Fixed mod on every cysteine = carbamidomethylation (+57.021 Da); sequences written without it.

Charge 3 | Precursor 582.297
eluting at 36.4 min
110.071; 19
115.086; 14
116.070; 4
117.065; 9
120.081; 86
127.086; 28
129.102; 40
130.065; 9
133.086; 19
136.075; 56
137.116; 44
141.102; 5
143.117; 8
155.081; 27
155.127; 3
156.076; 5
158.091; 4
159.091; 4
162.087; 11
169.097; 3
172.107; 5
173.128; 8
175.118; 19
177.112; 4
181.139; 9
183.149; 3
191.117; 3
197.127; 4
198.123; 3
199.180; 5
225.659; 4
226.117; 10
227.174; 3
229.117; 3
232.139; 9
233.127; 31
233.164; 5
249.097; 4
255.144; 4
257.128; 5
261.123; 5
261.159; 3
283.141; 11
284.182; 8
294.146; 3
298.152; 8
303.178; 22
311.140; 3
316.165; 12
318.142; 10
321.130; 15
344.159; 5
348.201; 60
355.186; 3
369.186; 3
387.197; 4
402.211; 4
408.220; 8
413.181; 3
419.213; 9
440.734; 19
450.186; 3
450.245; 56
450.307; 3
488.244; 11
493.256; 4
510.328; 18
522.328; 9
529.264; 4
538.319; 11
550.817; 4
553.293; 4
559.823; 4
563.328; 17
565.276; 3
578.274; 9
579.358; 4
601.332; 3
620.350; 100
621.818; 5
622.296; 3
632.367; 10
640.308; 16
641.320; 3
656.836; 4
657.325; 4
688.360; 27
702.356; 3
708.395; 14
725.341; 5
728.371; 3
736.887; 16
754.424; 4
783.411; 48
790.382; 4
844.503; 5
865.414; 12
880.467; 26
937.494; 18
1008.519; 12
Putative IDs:
  GSKFYGPAGPYGIFAGR, 99%
Mods: none
Matched intensity: 55%
Protein match: Membrane-associated progesterone receptor component 2 (PGRMC2, O15173)
Protein positions: 133-149
Organism: Homo sapiens
Neutral mass: 1743.869 Da
Identified fragments: 117.065 is a2+ | 120.081 is F immonium | 127.086 is internal-GP-CO | 136.075 is Y immonium | 141.102 is internal-PA-CO | 155.081 is internal-GP | 158.091 is y1-NH3+ | 169.097 is internal-PA | 175.118 is y1+ | 226.117 is internal-GPA | 232.139 is y2+ | 233.127 is internal-PY-CO | 233.164 is internal-IF-CO | 255.144 is b3-H2O+ | 261.123 is internal-PY | 261.159 is internal-IF | 283.141 is b5-H2O++ | 303.178 is y3+ | 311.140 is internal-FY | 318.142 is internal-YGP | 369.186 is b7++ | 402.211 is b4-H2O+ | 440.734 is y8++ | 450.245 is y4+ | 553.293 is y11++ | 563.328 is y5+ | 565.276 is b5-H2O+ | 620.350 is y6+ | 622.296 is b6-H2O+ | 640.308 is b6+ | 783.411 is y7+ | 790.382 is b8-H2O+ | 865.414 is b9+ | 880.467 is y8+ | 937.494 is y9+ | 1008.519 is y10+

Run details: The sample comes from Homo sapiens. The study asks whether the androgen dihydrotestosterone changes the proteome of primary human proximal tubular epithelial cells, compared with estradiol and control treatment. Proteomes were quantified with a spike-in SILAC standard in 4 independent experiments, and each sample was fractionated before LC-MS. Sample conditions: material: primary proximal tubular epithelial cells; method: SILAC spike-in (heavy reference), Q Exactive. Fragmentation was carried out by HCD.